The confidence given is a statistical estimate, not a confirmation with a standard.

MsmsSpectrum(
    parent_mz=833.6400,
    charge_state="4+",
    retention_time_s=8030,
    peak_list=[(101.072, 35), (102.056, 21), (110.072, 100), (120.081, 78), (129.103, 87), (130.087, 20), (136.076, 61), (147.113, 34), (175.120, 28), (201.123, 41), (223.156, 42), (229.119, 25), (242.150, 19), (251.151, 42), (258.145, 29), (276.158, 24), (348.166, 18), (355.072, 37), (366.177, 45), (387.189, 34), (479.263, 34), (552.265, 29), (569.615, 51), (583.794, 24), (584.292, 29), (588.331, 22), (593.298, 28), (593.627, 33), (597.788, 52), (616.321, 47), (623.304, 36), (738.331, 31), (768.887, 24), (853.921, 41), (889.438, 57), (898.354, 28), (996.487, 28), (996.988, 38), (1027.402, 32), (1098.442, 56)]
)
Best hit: HIDIHPENTHILDGNAVDLQAEC[+57.0215]DAFEEK picked at isotope +1 (90%)
Modified residues: carbamidomethylation on C23; Formula: C142H216N40O51S; Calculated monoisotopic mass: 3329.5259 Da; Protein's organism: Homo sapiens
Fragment assignments: 101.072 (imm(Q)), 102.056 (imm(E)), 110.072 (imm(H)), 120.081 (imm(F)), 129.103 (y1-H2O), 130.087 (y1-NH3), 147.113 (y1), 201.123 (internal ID-CO), 223.156 (a2), 229.119 (internal ID), 242.150 (internal LQ), 251.151 (b2), 258.145 (y2-H2O), 276.158 (y2), 348.166 (b3-H2O), 366.177 (b3), 387.189 (y3-H2O), 479.263 (b4), 552.265 (y4), 569.615 (b15+++), 588.331 (a5), 593.298 (b16+++), 593.627 (b16+++ 13C), 597.788 (b10++), 616.321 (b5), 623.304 (y5), 738.331 (y6), 853.921 (b15++), 889.438 (b16++), 898.354 (y7), 996.487 (b18++), 996.988 (b18++ 13C), 1027.402 (y8), 1098.442 (y9)

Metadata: Sampled organism(s): Homo sapiens. Protein digestion was performed with trypsin. Frag. method: HCD.